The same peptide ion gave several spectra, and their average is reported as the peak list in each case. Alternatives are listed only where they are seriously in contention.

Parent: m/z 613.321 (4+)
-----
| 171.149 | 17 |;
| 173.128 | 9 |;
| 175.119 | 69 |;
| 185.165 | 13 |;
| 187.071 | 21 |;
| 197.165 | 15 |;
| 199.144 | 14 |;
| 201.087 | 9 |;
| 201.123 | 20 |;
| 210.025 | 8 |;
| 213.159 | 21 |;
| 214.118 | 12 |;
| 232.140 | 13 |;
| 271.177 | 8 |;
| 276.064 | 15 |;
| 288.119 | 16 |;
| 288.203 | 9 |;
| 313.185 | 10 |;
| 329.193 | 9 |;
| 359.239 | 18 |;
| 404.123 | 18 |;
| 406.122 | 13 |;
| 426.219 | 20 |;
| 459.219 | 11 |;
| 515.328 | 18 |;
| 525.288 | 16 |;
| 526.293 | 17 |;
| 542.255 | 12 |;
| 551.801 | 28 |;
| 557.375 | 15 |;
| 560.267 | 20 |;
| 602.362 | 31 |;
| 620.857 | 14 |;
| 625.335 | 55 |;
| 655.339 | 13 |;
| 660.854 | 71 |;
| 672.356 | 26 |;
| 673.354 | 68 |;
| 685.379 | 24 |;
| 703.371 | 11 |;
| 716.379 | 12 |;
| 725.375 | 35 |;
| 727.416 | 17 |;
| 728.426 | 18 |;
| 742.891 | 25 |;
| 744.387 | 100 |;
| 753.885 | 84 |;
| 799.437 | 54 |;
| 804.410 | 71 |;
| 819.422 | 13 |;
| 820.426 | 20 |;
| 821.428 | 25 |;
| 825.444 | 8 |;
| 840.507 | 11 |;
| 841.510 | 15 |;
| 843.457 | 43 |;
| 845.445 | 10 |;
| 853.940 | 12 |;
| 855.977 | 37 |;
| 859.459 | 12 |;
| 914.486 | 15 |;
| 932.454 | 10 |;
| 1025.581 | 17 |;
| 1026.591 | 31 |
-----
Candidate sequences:
  KTNDTLAVTGEAFSRQESGVALR 99%
Molecular formula: C103H172N32O37; Matched intensity: 57%; Bond coverage: 16 of 22; Protein: L-cystine-binding protein TcyJ (tcyJ, P0AEM9); Position in protein: 207-229; Taxon: Escherichia coli; Stretches of unproven order: K1-D4, S14-R15, Q16-E17, G19-V20
Annotated peaks: 173.128 -> int. VT-CO, 175.119 -> y1, 187.071 -> int. GE, 201.087 -> int. EA, 201.123 -> int. VT, 271.177 -> y2-NH3, 288.119 -> int. TGE, 288.203 -> y2, 359.239 -> y3, 459.219 -> b4, 515.328 -> y5, 542.255 -> b5-H2O, 551.801 -> y10²⁺, 560.267 -> b5, 602.362 -> y6, 625.335 -> y11²⁺, 655.339 -> b6-H2O, 660.854 -> y12²⁺, 673.354 -> b6, 725.375 -> y13²⁺, 744.387 -> b7, 753.885 -> y14²⁺, 804.410 -> y15²⁺, 825.444 -> b8-H2O, 843.457 -> b8, 853.940 -> y16²⁺, 859.459 -> y8

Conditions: Species of origin: Escherichia coli. The peptide ions were fragmented by HCD.